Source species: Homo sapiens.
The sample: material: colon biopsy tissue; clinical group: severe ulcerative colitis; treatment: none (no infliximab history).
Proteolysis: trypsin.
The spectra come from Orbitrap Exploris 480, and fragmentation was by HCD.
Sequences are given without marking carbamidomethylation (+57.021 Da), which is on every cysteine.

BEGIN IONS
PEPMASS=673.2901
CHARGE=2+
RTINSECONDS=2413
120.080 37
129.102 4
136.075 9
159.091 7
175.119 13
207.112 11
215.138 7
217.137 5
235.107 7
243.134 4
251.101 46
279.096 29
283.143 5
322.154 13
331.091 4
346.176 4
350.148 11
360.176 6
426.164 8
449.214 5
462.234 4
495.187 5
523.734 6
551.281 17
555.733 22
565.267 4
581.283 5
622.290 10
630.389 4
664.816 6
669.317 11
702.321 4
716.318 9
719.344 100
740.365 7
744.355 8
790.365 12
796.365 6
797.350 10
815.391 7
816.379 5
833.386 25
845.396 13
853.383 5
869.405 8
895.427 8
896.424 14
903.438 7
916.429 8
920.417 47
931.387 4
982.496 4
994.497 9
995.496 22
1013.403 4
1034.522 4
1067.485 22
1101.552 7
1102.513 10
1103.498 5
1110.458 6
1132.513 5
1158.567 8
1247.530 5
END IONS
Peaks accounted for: 175.119 y1, 565.267 y4, 622.290 y5, 719.344 y6, 360.176 y6²⁺, 833.386 y7, 920.417 y8, 1067.485 y9, 279.096 b2, 426.164 b3, 702.321 y6-NH3, 495.187 b4-H2O, 251.101 a2, 207.112 internal FS-CO, 235.107 internal FS, 120.080 immonium F, 136.075 immonium Y
Match: DYFSNPGNFER (99%)
Modified residues: none; Calculated monoisotopic mass: 1344.5735 Da; Bond coverage: 7 of 10; Organism: Homo sapiens; Neutral mass: 1344.566 Da